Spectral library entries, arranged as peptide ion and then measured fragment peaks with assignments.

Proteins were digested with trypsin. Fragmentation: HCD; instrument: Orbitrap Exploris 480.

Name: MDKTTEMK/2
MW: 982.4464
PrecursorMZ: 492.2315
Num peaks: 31
104.053 87 immonium M
124.039 10
129.103 100 y1-H2O
130.087 16 y1-NH3
145.408 10
147.114 36 y1
175.121 23
199.387 11
215.141 14
229.131 16
244.133 22
247.076 20 b2
278.156 43 y2
392.910 11
399.692 13
420.722 21
426.712 40 y7^2
437.722 10
482.751 14
483.233 17 precursor-H2O^2
508.249 28 y4
609.290 66 y5
639.338 17
667.048 13
675.236 12
706.314 27 b6
737.389 37 y6
794.457 13
834.398 13
837.351 14 b7
852.417 73 y7
Assignment confidence: 99%

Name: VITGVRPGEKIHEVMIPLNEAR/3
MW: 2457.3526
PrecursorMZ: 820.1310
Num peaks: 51
110.072 9 immonium H
117.841 6
129.103 10
165.090 5
175.120 7 y1
185.167 21 a2
213.161 9 b2
246.158 10 y2
251.151 5 IH internal
489.249 6 y4
545.345 6
566.848 11 b11-H2O^2
567.357 9
626.400 7 b6
630.387 15
644.385 60 b12^2
654.848 41 y11^2
659.385 8
682.357 8 y6-NH3
694.909 8
695.401 7
699.382 100 y6
708.907 33 b13^2
744.442 11
749.747 8
758.445 47 b14^2
774.417 12
812.474 26 y7
814.134 10 precursor-H2O^3
814.443 18 precursor-NH3^3
814.962 8 b15-H2O^2
815.430 11 b15-NH3^2
823.957 36 b15^2
830.978 7
866.507 10
880.498 42 b16^2
909.537 10 b9
943.512 60 y8
944.500 14
975.522 12
986.491 9
1037.620 9 b10
1042.573 45 y9
1075.619 6
1107.623 11
1122.716 10
1123.612 25 y20^2
1150.698 21 b11
1171.629 35 y10
1173.574 9
1308.680 12 y11
Assignment confidence: 99%

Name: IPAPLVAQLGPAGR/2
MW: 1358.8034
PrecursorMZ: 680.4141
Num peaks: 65
101.072 5 immonium Q
105.925 4
110.072 14
117.947 4
120.082 15
129.103 25
130.088 6
136.077 12
140.299 3
141.103 12 PA-CO internal
143.119 8 VA-CO internal
147.115 8
157.098 4
157.135 4
159.093 4
169.098 17 PA internal
171.114 4 VA internal
173.129 4
175.118 7 y1
183.149 23 a2
187.071 5
199.073 4
201.125 6
211.145 57 b2
212.103 5
228.938 4
256.095 5
272.171 3
274.105 4
282.183 24 b3
282.217 5
288.205 11
301.189 11
310.212 18 PLV internal
379.234 10 b4
381.251 8 APLV internal
399.623 4
400.233 10 y4
457.254 35 y5
478.306 10 PAPLV internal
509.305 5
539.826 100 y11^2
549.344 5 PAPLVA internal
551.264 4
556.320 6
570.333 22 y6
575.343 13 y12^2
622.400 5
623.873 29 y13^2
641.665 4
671.368 6
693.393 5
698.394 25 y7
729.905 6
737.382 5
769.434 59 y8
790.482 8 b8
834.974 29
868.502 39 y9
981.583 15 y10
1071.566 8
1078.643 83 y11
1149.681 49 y12
1246.742 9 y13
1247.713 5
Assignment confidence: 99%

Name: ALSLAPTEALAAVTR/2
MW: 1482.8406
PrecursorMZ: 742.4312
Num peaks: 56
106.726 4
110.072 9
120.082 18
129.103 31
130.087 6
136.077 23
143.120 11 AV-CO internal
147.114 8
171.115 7 AV internal
173.130 5 LS-CO internal
175.120 12 y1
185.130 12 b2
199.108 6 PT internal
201.125 9 LS internal
214.119 6
217.138 4
240.137 7
244.169 5 a3
254.153 16 b3-H2O
272.162 17 b3
286.190 5
325.189 17
343.202 13 AAVT internal
367.238 8 b4-H2O
375.238 6 y3
385.250 8 b4
410.140 13
410.281 5
428.287 7 a5
446.283 6
456.281 5 b5
485.274 5
488.774 10
514.792 22 y10^2
517.319 4 y5
591.321 5
627.361 9
645.376 6
649.872 6
700.362 7
704.396 5
708.362 5
725.365 7
726.351 7
733.914 6 precursor-NH3^2
785.497 8
788.340 5
931.528 8 y9
976.545 26
977.526 8
1027.614 6
1028.581 100 y10
1099.612 19 y11
1227.712 9
1299.696 6
1356.753 6
Assignment confidence: 99%